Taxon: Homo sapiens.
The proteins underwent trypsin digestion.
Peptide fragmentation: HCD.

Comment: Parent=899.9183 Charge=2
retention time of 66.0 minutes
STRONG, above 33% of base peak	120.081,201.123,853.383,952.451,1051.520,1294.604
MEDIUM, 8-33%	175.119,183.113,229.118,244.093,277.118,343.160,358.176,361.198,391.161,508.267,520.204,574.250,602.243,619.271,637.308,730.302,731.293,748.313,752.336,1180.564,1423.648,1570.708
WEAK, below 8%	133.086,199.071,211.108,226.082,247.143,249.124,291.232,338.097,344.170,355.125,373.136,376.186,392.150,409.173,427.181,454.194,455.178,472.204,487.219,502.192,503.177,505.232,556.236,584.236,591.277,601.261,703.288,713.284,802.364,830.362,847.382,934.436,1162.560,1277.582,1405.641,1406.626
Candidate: EVFENEVVTDEFWR
Chance of being right: 0.99
Elemental formula: C82H115N19O27; Share of listed intensity explained: 91%; Bonds covered: 12 of 13; Measured neutral mass: 1797.822 Da
Ions assigned: {"952.45": "y7", "853.38": "y6", "1051.52": "y8", "120.08": "immonium F", "1294.60": "y10", "201.12": "a2", "637.31": "y4", "277.12": "FE internal", "229.12": "b2", "1180.56": "y9", "752.34": "y5", "730.30": "b6-H2O", "508.27": "y3", "244.09": "EN internal", "391.16": "FEN internal", "1423.65": "y11", "520.20": "FENE internal", "358.18": "b3-H2O", "731.29": "b6-NH3", "175.12": "y1", "602.24": "b5-NH3", "748.31": "b6", "1570.71": "y12", "343.16": "NEV internal", "361.20": "y2", "619.27": "b5", "249.12": "FE-CO internal", "373.14": "ENE internal", "376.19": "b3", "211.11": "b2-H2O", "226.08": "EN-H2O internal", "344.17": "y2-NH3", "355.13": "ENE-H2O internal", "1162.56": "y9-H2O", "505.23": "b4", "1277.58": "y10-NH3", "847.38": "b7", "472.20": "ENEV internal", "1406.63": "y11-NH3", "601.26": "b5-H2O", "830.36": "b7-NH3", "487.22": "b4-H2O", "1405.64": "y11-H2O", "934.44": "y7-H2O", "591.28": "a5", "247.14": "VF internal"}